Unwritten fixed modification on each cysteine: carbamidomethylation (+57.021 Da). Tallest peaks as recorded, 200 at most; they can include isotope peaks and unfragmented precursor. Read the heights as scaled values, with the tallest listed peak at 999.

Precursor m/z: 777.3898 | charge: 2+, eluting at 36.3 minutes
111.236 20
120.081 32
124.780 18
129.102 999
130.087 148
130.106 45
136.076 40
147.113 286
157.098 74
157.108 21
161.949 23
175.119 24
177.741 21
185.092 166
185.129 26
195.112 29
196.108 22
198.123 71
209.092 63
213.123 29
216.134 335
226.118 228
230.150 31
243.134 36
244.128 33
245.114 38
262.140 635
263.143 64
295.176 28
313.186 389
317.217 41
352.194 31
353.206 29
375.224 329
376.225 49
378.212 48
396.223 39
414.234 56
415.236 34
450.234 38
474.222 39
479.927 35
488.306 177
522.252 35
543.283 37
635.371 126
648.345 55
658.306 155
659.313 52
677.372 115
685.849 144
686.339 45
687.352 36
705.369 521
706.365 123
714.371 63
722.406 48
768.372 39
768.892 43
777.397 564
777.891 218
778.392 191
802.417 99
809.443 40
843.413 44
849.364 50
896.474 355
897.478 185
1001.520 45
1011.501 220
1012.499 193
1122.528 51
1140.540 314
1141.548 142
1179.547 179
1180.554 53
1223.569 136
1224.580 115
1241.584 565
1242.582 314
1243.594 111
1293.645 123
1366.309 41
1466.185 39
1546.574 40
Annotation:
- immonium F, 120.081
- y1-H2O, 129.102
- y1-NH3, 130.087
- y1-H2O isotope, 130.106
- y1, 147.113
- a2, 157.098
- b2, 185.092
- int(SK-H2O), 198.123
- int(SK), 216.134
- int(KT), 230.150
- y2-H2O, 244.128
- y2-NH3, 245.114
- y2, 262.140
- y2 isotope, 263.143
- b3-H2O, 295.176
- b3, 313.186
- y3, 375.224
- y3 isotope, 376.225
- b4-H2O, 396.223
- b4, 414.234
- b4 isotope, 415.236
- int(KTED), 474.222
- y4, 488.306
- b5, 543.283
- y5, 635.371
- b6, 658.306
- b6 isotope, 659.313
- y6-NH3, 705.369
- y6, 722.406
- precursor-H2O++, 768.372
- y7, 809.443
- y8, 896.474
- y8 isotope, 897.478
- y9, 1011.501
- y9 isotope, 1012.499
- y10-H2O, 1122.528
- y10, 1140.540
- y10 isotope, 1141.548
- b11, 1179.547
- b11 isotope, 1180.554
- y11-H2O, 1223.569
- y11-H2O isotope, 1224.580
- y11, 1241.584
- y11 isotope, 1242.582
- y11 2nd isotope, 1243.594
Peptide call: PSKTEDSSSFLIDK (confident)
Calculated monoisotopic mass: 1552.7621 Da | Explained intensity: 73% | Cleavages seen: 12 of 13 | From protein: Thyroxine-binding globulin (SERPINA7, P05543) | Taxon: Homo sapiens | Order not fixed by the main ion series: P1-S2

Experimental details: The analysed material came from Homo sapiens. Ion dissociation was performed by HCD.